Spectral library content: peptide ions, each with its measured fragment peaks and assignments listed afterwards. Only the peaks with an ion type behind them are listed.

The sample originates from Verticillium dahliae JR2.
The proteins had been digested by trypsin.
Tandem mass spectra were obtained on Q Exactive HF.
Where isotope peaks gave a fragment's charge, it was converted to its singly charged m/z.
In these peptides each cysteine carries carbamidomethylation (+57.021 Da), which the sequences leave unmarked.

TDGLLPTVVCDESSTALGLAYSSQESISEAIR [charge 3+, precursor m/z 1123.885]
242.149/4.3 <int. ALG>
274.104/18.8 <b3>
280.165/2.3 <int. PTV-H2O>
284.196/3.2 <int. GLL>
286.140/7.5 <int. DGL>
288.203/4.8 <y2>
298.178/2.3 <int. PTV>
359.191/15.0 <a4>
359.241/16.4 <y3>
369.178/4.1 <b4-H2O>
387.189/25.7 <b4>
397.246/3.3 <int. PTVV>
472.278/17.2 <a5>
482.262/14.9 <b5-H2O>
488.286/7.4 <y4>
500.272/39.4 <b5>
575.316/43.6 <y5>
672.303/2.9 <int. PTVVCD>
688.399/11.2 <y6>
698.368/3.3 <b7>
775.431/35.4 <y7>
797.437/13.5 <b8>
896.505/10.4 <b9>
904.480/22.9 <y8>
1032.532/24.2 <y9>
1119.558/48.2 <y10>
1171.572/7.1 <b11>
1188.581/3.6 <y11-H2O>
1206.596/93.4 <y11>
1300.608/4.6 <b12>
1369.660/100.0 <y12>
1440.694/66.3 <y13>
1553.762/4.5 <y14>
1610.792/50.9 <y15>
1646.752/3.9 <b16>
1794.899/3.0 <y17>
1816.850/3.5 <b18>
Conf.: very high

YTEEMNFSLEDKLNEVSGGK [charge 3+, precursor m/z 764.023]
166.087/5.8 <y4-NH3(2+)>
203.103/12.6 <int. TE-CO>
204.134/6.1 <y2>
213.088/6.2 <int. TE-H2O>
231.099/22.9 <int. TE>
237.124/72.4 <a2>
241.083/10.7 <int. EE-H2O>
244.093/11.9 <int. NE>
246.091/16.0 <int. MN>
247.108/35.1 <b2-H2O>
259.093/17.1 <int. EE>
261.157/30.2 <y3>
265.118/26.9 <b2>
348.189/60.7 <y4>
360.141/19.6 <int. TEE>
375.135/5.6 <int. EMN>
376.150/18.0 <b3-H2O>
393.158/7.3 <int. MNF>
447.257/20.2 <y5>
477.232/5.8 <int. FSLE>
576.302/10.7 <y6>
690.344/27.7 <y7>
803.425/41.9 <y8>
818.920/25.0 <y15(2+)>
884.435/25.8 <y16(2+)>
931.523/24.8 <y9>
940.443/11.0 <y17-NH3(2+)>
948.948/16.0 <y17(2+)>
1004.962/11.9 <y18-NH3(2+)>
1028.527/10.1 <y10-H2O>
1046.555/27.4 <y10>
1175.589/56.8 <y11>
1288.667/32.6 <y12>
1375.709/100.0 <y13>
1522.769/27.6 <y14>
2025.942/71.3 <y18>
2126.982/32.7 <y19>
Conf.: very high

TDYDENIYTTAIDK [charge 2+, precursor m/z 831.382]
129.103/14.0 <y1-H2O>
130.087/3.4 <y1-NH3>
136.076/100.0 <immonium Y>
147.113/16.1 <y1>
189.087/21.5 <a2>
217.082/48.2 <b2>
245.077/8.1 <int. DE>
251.103/16.5 <int. DY-CO>
262.140/32.2 <y2>
279.097/18.5 <int. DY>
359.120/13.5 <int. DEN>
375.224/19.6 <y3>
380.144/5.7 <b3>
394.127/5.4 <int. DYD>
408.142/6.7 <int. YDE>
437.203/6.1 <int. YTTA>
446.260/27.0 <y4>
477.160/5.1 <b4-H2O>
495.172/17.0 <b4>
547.308/20.6 <y5>
606.201/5.1 <b5-H2O>
648.356/38.8 <y6>
721.235/8.0 <b6-NH3>
738.252/5.0 <b6>
811.419/99.6 <y7>
851.337/4.6 <b7>
924.511/24.2 <y8>
1038.545/36.8 <y9>
1149.573/4.1 <y10-H2O>
1167.582/23.6 <y10>
1282.613/38.2 <y11>
1445.672/6.7 <y12>
Conf.: very high

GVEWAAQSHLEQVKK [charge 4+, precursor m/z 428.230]
129.103/100.0 <a2>
130.087/7.6 <y1-NH3>
143.082/3.6 <int. AA>
147.113/14.6 <y1>
157.097/14.3 <b2>
159.092/18.3 <immonium W>
200.104/2.9 <int. AQ>
257.198/2.1 <y2-H2O>
275.208/11.1 <y2>
371.194/2.2 <int. LEQ>
374.276/2.7 <y3>
484.777/2.5 <y8(2+)>
502.336/2.7 <y4>
540.297/2.9 <y9-NH3(2+)>
548.806/1.6 <y9(2+)>
584.327/2.9 <y10(2+)>
631.377/5.9 <y5>
744.459/9.5 <y6>
881.514/3.5 <y7>
968.557/7.0 <y8>
1238.680/9.5 <y11>
Conf.: very high

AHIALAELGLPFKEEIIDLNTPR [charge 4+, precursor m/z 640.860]
181.109/2.1 <a2>
201.124/8.2 <int. ID-CO>
209.104/22.9 <b2>
217.134/12.3 <int. PF-CO>
229.118/6.1 <int. ID>
245.129/8.4 <int. PF>
255.146/9.2 <y2-NH3>
272.173/9.8 <y2>
276.170/4.7 <int. FK>
322.188/23.7 <b3>
373.223/29.3 <y3>
393.225/26.9 <b4>
469.253/4.2 <y4-H2O>
470.236/5.3 <y4-NH3>
478.314/4.5 <a5>
487.263/50.9 <y4>
500.271/3.1 <int. KEEI>
502.266/12.9 <int. PFKE>
506.310/24.3 <b5>
549.353/1.9 <a6>
577.347/30.7 <b6>
600.347/49.1 <y5>
631.310/23.4 <int. PFKEE>
697.361/4.7 <y6-H2O>
698.351/5.2 <y6-NH3>
706.390/71.3 <b7>
715.376/100.0 <y6>
744.393/27.4 <int. PFKEEI>
745.918/2.3 <b14(2+)>
810.450/9.6 <b15(2+)>
819.479/9.3 <b8>
828.461/38.6 <y7>
848.499/2.1 <a9>
858.483/5.1 <b9-H2O>
876.496/67.5 <b9>
941.546/10.1 <y8>
989.579/25.8 <b10>
1070.586/17.9 <y9>
1199.628/29.4 <y10>
1327.720/15.7 <y11>
1553.825/4.6 <y13-H2O>
1571.848/29.1 <y13>
Conf.: very high